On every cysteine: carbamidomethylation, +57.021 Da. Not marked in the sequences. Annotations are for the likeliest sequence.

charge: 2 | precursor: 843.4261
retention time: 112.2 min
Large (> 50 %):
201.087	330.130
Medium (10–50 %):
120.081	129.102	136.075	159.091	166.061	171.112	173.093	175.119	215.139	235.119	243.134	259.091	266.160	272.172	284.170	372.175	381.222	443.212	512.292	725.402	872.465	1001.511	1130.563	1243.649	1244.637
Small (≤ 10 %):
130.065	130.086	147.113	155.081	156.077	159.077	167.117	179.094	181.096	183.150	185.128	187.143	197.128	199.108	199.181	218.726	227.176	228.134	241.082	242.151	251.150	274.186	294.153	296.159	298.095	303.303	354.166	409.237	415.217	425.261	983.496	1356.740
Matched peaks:
175.119: y1 +R
425.261: y3 +HL
512.292: y4 +S
725.402: y6 +NV
872.465: y7 +F
1001.511: y8 +E
1130.563: y9 +E
1243.649: y10 +L
1356.740: y11 +L
201.087: b2 +AE
330.130: b3 +E
443.212: b4 +L
983.496: y8-H2O
173.093: a2
415.217: a4
199.181: int(LL-CO)
215.139: int(EL-CO)
227.176: int(LL)
241.082: int(EE-H2O)
243.134: int(EL)
251.150: int(HL)
259.091: int(EE)
354.166: int(EEL-H2O)
372.175: int(EEL)
120.081: immonium F
Potential peptides: {"AEELLEEFNVSHLR": "99%"}
Chemical formula: C74H116N20O25
Monoisotopic mass: 1684.8420 Da
Error: -2.6 ppm
Intensity explained: 61%
Bond coverage: 10 of 13
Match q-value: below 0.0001
Protein: Lipopolysaccharide export system ATP-binding protein LptB (PMI3649, B4EXJ9)
Position in protein: 118-131
Organism: Proteus mirabilis
Precursor neutral mass: 1684.838 Da

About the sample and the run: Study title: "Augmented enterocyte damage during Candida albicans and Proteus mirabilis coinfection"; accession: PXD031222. Species in the dataset: Candida albicans and Proteus mirabilis HI4320. The sample: strain: HI4320; medium: KBM cell culture medium; treatment: none (unconditioned medium); time: 5 h. The proteins were cleaved with trypsin. Tandem mass spectra were obtained on Q Exactive HF.